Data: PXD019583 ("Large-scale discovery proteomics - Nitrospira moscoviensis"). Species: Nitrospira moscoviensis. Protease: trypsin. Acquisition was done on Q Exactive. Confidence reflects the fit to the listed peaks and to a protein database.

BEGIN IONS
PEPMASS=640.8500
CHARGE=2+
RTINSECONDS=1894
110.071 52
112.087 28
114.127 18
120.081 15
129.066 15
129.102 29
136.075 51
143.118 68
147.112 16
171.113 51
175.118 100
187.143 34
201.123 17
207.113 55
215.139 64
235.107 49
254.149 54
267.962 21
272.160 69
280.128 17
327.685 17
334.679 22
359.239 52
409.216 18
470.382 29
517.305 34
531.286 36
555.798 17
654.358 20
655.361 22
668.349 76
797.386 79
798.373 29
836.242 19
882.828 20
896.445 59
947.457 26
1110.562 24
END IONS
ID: AVTLVEHGDALR, 0.99
PTMs: none | Formula: C55H93N17O18 | Backbone bonds with an ion: 8 of 11 | Source protein: 2-amino-3-ketobutyrate coenzyme A ligase (kbl, A0A0K2GJ14) | Residues: 286-297 | Precursor neutral mass: 1279.685 Da
Peaks accounted for: 110.071 = immonium H | 112.087 = immonium R-NH3 | 143.118 = a2 | 171.113 = b2 | 175.118 = y1 | 187.143 = int. TL-CO | 201.123 = int. VT | 215.139 = int. TL | 254.149 = b3-H2O | 272.160 = b3 | 334.679 = y6(2+) | 359.239 = y3 | 531.286 = y5 | 555.798 = y10(2+) | 668.349 = y6 | 797.386 = y7 | 896.445 = y8